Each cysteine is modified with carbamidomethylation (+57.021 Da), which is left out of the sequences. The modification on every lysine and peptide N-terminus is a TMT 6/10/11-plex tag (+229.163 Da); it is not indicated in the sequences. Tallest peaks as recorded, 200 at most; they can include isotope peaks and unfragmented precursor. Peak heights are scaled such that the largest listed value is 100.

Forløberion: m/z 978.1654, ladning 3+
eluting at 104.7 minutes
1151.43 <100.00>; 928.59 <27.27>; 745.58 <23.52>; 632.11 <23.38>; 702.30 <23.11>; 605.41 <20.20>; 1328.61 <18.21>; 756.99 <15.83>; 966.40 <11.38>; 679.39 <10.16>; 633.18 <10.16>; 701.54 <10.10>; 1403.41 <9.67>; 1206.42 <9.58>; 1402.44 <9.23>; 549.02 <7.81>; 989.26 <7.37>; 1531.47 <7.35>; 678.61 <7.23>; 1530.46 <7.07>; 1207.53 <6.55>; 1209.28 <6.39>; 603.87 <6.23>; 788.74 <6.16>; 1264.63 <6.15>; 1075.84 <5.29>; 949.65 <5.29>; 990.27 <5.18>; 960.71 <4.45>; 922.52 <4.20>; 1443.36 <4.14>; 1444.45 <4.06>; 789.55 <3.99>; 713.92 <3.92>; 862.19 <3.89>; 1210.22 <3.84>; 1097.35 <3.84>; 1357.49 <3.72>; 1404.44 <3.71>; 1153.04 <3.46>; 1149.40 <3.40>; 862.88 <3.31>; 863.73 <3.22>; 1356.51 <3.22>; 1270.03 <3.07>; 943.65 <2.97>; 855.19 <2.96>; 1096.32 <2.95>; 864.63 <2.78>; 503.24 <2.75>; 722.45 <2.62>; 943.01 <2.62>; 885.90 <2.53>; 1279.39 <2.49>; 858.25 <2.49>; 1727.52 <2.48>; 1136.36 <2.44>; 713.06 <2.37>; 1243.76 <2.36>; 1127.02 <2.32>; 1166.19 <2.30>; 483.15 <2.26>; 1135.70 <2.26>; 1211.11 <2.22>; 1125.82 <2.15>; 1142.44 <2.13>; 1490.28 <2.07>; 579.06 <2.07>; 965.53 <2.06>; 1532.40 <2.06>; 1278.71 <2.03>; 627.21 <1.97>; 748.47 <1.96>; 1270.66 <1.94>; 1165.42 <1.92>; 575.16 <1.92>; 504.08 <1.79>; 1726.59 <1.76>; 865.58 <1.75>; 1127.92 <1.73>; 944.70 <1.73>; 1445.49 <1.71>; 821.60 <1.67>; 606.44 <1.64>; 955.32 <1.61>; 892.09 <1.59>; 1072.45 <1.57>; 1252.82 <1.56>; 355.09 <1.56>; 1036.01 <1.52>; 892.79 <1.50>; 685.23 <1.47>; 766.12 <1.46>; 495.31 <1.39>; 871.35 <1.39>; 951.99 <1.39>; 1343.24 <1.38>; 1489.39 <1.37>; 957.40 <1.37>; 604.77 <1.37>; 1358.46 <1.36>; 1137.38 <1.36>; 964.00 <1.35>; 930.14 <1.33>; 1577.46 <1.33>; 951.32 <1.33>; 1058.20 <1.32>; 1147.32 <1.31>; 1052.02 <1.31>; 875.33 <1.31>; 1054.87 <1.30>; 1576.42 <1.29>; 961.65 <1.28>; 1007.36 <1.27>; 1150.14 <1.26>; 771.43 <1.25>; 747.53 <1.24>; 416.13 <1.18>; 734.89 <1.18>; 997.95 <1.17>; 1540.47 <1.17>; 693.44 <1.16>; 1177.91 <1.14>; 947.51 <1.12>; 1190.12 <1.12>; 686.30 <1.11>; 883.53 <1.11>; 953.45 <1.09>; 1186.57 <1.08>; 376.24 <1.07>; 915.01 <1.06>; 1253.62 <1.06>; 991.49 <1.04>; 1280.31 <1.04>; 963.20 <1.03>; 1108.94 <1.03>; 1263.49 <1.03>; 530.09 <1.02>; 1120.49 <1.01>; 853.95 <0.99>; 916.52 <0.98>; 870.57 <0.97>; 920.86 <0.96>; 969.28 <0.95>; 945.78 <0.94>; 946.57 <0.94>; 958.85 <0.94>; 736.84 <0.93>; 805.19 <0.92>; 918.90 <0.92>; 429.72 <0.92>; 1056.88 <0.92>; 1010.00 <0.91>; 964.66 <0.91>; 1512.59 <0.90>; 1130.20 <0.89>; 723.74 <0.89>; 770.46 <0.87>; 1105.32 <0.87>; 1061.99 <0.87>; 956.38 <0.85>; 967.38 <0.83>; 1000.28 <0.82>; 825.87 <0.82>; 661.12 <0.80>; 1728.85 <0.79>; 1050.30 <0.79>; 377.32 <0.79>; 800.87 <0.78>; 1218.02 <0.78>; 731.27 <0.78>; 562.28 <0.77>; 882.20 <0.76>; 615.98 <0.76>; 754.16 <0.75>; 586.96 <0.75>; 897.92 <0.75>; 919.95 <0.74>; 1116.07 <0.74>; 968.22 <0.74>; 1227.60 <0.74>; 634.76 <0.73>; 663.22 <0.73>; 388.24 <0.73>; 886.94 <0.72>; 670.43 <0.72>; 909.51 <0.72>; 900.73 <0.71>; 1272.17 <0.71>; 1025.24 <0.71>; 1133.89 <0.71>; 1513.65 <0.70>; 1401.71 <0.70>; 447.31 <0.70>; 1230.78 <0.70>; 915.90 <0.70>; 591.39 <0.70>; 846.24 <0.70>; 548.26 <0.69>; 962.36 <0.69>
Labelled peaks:
mz,ion
632.11,y5
989.26,y6 +K
1149.40,y7 +C
1206.42,y8 +G
1402.44,y10 +PV
702.30,y10^2
745.58,y11^2 +S
788.74,y12^2 +S
862.19,y13^2 +F
579.06,b3 +VSY
1096.32,b7
1209.28,b8 +I
605.41,b8^2
1356.51,b9 +F
1530.46,b11 +SS
1151.43,b16^2
756.99,b11-18^2
1328.61,b19^2 or a9
633.18,y5+i
990.27,y6+i
1207.53,y8+i
1210.22,b8+i
1403.41,y10+i
1531.47,b11+i
Best candidate: VSYPLCFIFSSPVGCKPEQQM (very high, 99%)
PTMs: only the fixed ones; Chemical formula: C127[13C]8H208N28[15N]2O36S3; Calculated monoisotopic mass: 2931.4739 Da; Error: +0.2 ppm; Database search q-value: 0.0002; Termini: one end was not made by the enzyme

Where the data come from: Derived from Mus musculus. The sample was digested using trypsin. Fragmentation was carried out by CID. Fragments were measured at unit resolution, so match them within 0.5 m/z.